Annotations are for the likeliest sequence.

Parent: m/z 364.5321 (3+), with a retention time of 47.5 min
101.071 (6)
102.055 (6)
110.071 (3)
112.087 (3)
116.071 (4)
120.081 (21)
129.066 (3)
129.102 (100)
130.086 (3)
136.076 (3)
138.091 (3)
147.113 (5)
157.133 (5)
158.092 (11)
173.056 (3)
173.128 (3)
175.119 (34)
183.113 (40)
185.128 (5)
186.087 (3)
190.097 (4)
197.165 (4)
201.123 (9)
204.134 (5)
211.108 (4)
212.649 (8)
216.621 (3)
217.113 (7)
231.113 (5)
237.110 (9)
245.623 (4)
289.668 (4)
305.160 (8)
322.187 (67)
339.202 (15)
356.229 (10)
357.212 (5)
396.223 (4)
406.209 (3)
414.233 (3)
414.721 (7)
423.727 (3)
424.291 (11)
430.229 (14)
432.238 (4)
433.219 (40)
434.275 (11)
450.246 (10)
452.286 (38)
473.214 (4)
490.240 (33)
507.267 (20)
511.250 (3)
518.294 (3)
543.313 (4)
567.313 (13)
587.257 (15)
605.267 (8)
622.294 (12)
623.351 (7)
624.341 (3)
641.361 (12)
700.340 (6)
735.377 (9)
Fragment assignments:
m/z 101.071: imm(Q)
m/z 102.055: a1+
m/z 112.087: imm(R-NH3)
m/z 120.081: imm(F)
m/z 158.092: y1-NH3+
m/z 173.056: internal DG
m/z 175.119: y1+
m/z 186.087: internal GQ
m/z 201.123: a2+
m/z 211.108: b2-H2O+
m/z 217.113: y3-NH3++
m/z 245.623: y4-NH3++
m/z 305.160: y2-NH3+
m/z 322.187: y2+
m/z 339.202: b3-H2O+
m/z 357.212: b3+
m/z 414.233: internal KIDG
m/z 423.727: y7-NH3++
m/z 432.238: y7++
m/z 433.219: y3-NH3+
m/z 450.246: y3+
m/z 452.286: b4-H2O+
m/z 490.240: y4-NH3+
m/z 507.267: y4+
m/z 567.313: b5-H2O+
m/z 605.267: y5-NH3+
m/z 622.294: y5+
m/z 735.377: y6+
Top hit: EVKIDGQFR (99%)
PTMs: none
Chemical formula: C48H78N14O15
Theoretical neutral mass: 1090.5771 Da
Precursor error: -2.4 ppm
Explained intensity: 54%
Bonds covered: 7 of 8
Protein match: Apolipoprotein B-100 (APOB, P04114)
Protein positions: 1483-1491
Neutral mass: 1090.574 Da

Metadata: Species sampled: Homo sapiens. Protein cleavage by trypsin. The peptide ions were fragmented by HCD.